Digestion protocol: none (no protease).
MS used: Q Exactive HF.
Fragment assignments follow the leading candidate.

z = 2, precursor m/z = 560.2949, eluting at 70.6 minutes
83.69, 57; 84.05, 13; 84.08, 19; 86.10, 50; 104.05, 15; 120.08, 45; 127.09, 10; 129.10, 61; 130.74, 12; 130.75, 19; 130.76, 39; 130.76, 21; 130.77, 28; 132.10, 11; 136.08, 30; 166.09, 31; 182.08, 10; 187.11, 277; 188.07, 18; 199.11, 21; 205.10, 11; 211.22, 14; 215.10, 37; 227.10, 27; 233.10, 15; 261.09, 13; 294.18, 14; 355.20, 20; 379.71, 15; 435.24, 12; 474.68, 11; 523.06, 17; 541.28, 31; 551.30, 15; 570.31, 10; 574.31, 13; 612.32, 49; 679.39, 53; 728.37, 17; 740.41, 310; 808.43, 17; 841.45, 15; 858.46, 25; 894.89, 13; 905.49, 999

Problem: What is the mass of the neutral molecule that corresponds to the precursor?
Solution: With 1.00728 as the proton mass, (m/z − 1.00728) × 2 = 1118.575 Da.

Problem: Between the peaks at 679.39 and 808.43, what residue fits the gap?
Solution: Taking the difference yields 129.04, in agreement with glutamate (E), residue mass 129.04.

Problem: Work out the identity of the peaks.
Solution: E-H2O immonium at 84.05 | K-NH3 immonium at 84.08 | F immonium at 120.08 | y1 at 166.09 | a2 at 187.11 | internal-PE-CO at 199.11 | b2 at 215.10 | internal-PE at 227.10 | y2 at 294.18 | internal-PEK at 355.20 | internal-PEKW at 541.28 | y4 at 551.30 | internal-PEKWA at 612.32 | y5 at 679.39 | internal-PEKWAK at 740.41 | y6 at 808.43 | y7 at 905.49

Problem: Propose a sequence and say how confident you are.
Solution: DVPEKWAKF, probability 99%